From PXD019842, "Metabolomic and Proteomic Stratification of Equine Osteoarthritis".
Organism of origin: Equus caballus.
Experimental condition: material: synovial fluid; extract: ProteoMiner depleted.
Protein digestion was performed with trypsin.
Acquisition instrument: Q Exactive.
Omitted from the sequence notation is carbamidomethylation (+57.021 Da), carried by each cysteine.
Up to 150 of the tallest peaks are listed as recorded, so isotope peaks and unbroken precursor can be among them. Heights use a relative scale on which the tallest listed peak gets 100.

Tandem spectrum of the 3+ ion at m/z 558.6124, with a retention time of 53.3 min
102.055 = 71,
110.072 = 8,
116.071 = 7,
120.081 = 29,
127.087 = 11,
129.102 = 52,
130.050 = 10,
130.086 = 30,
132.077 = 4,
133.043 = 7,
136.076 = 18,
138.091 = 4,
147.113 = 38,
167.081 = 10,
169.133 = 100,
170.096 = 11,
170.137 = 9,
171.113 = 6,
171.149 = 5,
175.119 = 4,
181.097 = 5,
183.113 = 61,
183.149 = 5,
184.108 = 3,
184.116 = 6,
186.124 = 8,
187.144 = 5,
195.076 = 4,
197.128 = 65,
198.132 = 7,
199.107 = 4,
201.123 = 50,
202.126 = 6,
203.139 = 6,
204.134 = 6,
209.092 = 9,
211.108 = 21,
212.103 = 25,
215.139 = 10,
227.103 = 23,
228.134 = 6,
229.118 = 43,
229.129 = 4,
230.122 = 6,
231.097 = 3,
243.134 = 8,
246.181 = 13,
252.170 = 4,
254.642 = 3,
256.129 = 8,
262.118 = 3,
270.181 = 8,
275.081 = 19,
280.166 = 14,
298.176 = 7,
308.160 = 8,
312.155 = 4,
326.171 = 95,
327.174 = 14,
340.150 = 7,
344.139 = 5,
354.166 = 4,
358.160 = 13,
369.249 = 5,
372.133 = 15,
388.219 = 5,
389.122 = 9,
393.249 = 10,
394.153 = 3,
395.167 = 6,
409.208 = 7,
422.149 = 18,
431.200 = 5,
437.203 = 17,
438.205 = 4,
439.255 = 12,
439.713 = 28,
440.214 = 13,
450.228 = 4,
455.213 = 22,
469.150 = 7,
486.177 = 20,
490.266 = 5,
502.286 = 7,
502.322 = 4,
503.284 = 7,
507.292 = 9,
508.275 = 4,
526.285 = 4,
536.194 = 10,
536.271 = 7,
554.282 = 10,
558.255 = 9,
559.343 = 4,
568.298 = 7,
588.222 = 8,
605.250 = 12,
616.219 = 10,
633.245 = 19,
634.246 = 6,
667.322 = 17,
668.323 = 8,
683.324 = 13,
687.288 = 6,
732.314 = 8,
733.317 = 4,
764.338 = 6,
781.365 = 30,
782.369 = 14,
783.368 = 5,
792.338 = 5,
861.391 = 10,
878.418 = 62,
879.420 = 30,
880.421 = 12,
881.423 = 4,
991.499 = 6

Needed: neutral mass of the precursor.
1672.815 Da, the result of (m/z minus 1.00728) times 3.

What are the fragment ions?
147.113 y1, 246.181 y2, 393.249 y3, 197.128 y3++, 507.292 y4, 667.322 y5, 781.365 y6, 878.418 y7, 439.713 y7++, 991.499 y8, 229.118 b2, 358.160 b3, 455.213 b4, 554.282 b5, 683.324 b6, 129.102 y1-H2O, 130.086 y1-NH3, 490.266 y4-NH3, 764.338 y6-NH3, 861.391 y7-NH3, 431.200 y7-NH3++, 211.108 b2-H2O, 340.150 b3-H2O, 437.203 b4-H2O, 536.271 b5-H2O, 102.055 a1, 201.123 a2, 526.285 a5, 184.108 int PN-CO, 199.107 int EP-CO, 209.092 int EP-H2O, 212.103 int PN, 215.139 int EL-CO, 227.103 int EP, 243.134 int EL, 262.118 int NF, 275.081 int NC, 308.160 int VEP-H2O, 326.171 int VEP, 372.133 int PNC, 389.122 int NCN, 422.149 int CNF, 439.255 int PVEL, 486.177 int PNCN, 536.194 int NCNF, 633.245 int PNCNF, 732.314 int PNCNFV, 120.081 Imm-F, 133.043 Imm-C(cam), 202.126 a2 iso1, 230.122 b2 iso1, 327.174 int VEP iso1, 438.205 b4-H2O iso1, 440.214 y7++ iso1, 634.246 int PNCNF iso1, 668.323 y5 iso1, 733.317 int PNCNFV iso1, 782.369 y6 iso1, 783.368 y6 iso2, 879.420 y7 iso1, 880.421 y7 iso2, 881.423 y7 iso3

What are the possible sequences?
EVEPVELPNCNFVK (0.99)